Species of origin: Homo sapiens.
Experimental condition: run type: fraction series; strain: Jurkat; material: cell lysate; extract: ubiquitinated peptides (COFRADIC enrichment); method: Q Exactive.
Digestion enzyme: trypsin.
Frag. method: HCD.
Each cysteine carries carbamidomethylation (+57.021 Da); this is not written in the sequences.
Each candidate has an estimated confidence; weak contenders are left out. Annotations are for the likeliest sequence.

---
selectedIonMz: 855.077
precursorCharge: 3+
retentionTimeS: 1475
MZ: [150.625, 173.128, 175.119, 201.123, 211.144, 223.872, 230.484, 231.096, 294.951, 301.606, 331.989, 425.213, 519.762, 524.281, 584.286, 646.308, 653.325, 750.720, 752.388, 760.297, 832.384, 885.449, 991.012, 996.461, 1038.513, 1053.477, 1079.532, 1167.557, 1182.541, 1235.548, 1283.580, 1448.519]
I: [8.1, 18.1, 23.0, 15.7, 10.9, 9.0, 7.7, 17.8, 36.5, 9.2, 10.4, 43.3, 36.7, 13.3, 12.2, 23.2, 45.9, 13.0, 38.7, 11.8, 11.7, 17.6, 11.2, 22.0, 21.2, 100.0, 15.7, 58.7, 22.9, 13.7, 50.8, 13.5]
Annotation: 1053.48 = y9; 1167.56 = b10; 1283.58 = y11; 653.33 = y5; 425.21 = y3; 752.39 = y6; 519.76 = b9 2+; 175.12 = y1; 1182.54 = y10; 996.46 = y8; 1038.51 = b9; 231.10 = int. TE; 524.28 = y4; 584.29 = b10 2+
Peptide call: [Acetyl]-LPPPADYNKEITEGDEVEVYSR
Confidence in the match: very likely, 95%
Modifications: acetylation on the N-terminus
Molecular formula: C113H171N27O41
Monoisotopic mass: 2562.2126 Da
Share of listed intensity explained: 66%
Bond coverage: 11 of 21
Protein: RNA-binding protein FXR2 (FXR2, P51116)
Measured neutral mass: 2562.209 Da
Order taken from the database: L1-K9, D15-E16, Y20-S21